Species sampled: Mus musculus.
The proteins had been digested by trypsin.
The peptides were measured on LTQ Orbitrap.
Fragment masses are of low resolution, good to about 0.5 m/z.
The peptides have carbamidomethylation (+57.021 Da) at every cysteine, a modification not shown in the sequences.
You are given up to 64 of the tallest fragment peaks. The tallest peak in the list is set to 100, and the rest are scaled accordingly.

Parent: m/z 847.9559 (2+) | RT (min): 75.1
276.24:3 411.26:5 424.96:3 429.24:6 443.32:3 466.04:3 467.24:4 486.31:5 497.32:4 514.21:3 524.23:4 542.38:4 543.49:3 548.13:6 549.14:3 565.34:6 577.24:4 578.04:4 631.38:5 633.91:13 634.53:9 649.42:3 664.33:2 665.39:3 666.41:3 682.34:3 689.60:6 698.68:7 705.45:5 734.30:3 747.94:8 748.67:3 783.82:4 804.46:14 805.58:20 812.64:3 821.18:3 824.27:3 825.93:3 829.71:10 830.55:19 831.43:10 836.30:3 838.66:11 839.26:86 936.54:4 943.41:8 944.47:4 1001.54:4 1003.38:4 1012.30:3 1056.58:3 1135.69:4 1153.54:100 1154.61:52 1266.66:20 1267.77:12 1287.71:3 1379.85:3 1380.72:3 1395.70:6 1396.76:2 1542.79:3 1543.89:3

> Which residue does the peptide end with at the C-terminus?
Lysine [K].

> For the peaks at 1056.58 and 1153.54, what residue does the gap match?
With a residue mass of 97.05, proline (P) matches the gap of 96.96.

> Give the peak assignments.
705.45 [y5] | 943.41 [y7 +TH] | 1056.58 [y8 +L] | 1153.54 [y9 +P] | 577.24 [y9^2] | 1266.66 [y10 +L] | 1395.70 [y11 +E] | 747.94 [y12^2 +V] | 542.38 [b5] | 1542.79 [b13] | 524.23 [b5-18] | 734.30 [b7-18] | 514.21 [a5] | 633.91 [y10^2 or b11^2] | 839.26 [parent-18^2] | 944.47 [y7 M+1] | 1154.61 [y9 M+1] | 1267.77 [y10 M+1] | 1396.76 [y11 M+1] | 1543.89 [b13 M+1]

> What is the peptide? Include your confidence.
EAVELPLTHFELYK(+6) (confidence 99%)

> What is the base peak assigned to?
m/z 1153.54 is y9: the last 9 residues (PLTHFELYK), charge 1+.

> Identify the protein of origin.
26S proteasome regulatory subunit 6B (Psmc4, P54775), residues 179 to 192.

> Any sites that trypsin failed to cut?
No site was missed.

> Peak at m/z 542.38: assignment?
The ion b5 gives the peak at m/z 542.38; it corresponds to the first 5 residues (EAVEL), charge 1+.